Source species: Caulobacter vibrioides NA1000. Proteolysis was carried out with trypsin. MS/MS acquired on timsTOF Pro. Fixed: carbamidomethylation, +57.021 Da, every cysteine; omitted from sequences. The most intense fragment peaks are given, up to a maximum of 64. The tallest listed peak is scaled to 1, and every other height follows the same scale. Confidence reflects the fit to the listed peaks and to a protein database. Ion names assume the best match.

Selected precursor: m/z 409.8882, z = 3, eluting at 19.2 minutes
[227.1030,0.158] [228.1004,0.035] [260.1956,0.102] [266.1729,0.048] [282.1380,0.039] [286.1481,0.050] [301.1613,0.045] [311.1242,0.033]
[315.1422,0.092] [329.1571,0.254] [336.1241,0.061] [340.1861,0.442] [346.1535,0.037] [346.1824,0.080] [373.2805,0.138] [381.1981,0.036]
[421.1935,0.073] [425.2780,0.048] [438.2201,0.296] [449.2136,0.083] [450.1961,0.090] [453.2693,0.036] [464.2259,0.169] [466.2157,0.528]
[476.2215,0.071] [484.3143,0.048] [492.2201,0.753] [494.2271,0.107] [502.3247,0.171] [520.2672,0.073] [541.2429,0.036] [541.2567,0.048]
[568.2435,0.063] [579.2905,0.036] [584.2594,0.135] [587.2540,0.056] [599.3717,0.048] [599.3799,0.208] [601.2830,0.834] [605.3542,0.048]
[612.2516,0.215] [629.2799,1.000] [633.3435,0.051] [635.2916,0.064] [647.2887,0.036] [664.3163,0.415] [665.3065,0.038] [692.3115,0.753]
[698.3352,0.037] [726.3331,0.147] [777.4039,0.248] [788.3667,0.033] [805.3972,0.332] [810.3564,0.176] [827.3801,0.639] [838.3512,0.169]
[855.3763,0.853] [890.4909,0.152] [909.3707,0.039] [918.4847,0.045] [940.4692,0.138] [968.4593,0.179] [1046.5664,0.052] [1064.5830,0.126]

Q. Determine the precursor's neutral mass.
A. 1226.643 Da, i.e. (m/z − 1.00728) × 3.

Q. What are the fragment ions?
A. 260.1956 (y2 +LK), 373.2805 (y3 +L), 502.3247 (y4 +E), 599.3799 (y5 +P), 1064.5830 (y9), 336.1241 (b3 +YGD), 492.2201 (b4 +R), 629.2799 (b5 +H), 315.1422 (b5++), 726.3331 (b6 +P), 855.3763 (b7 +E), 968.4593 (b8 +L), 484.3143 (y4-H2O), 1046.5664 (y9-H2O), 612.2516 (b5-NH3), 838.3512 (b7-NH3), 476.2215 (b8-NH3++), 464.2259 (a4), 601.2830 (a5), 698.3352 (a6), 827.3801 (a7), 940.4692 (a8), 329.1571 (GDR internal), 340.1861 (PEL internal), 453.2693 (PELL internal), 466.2157 (GDRH internal), 520.2672 (RHPE internal)

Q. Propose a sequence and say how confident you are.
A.
1. YGDRHPELLK - 0.99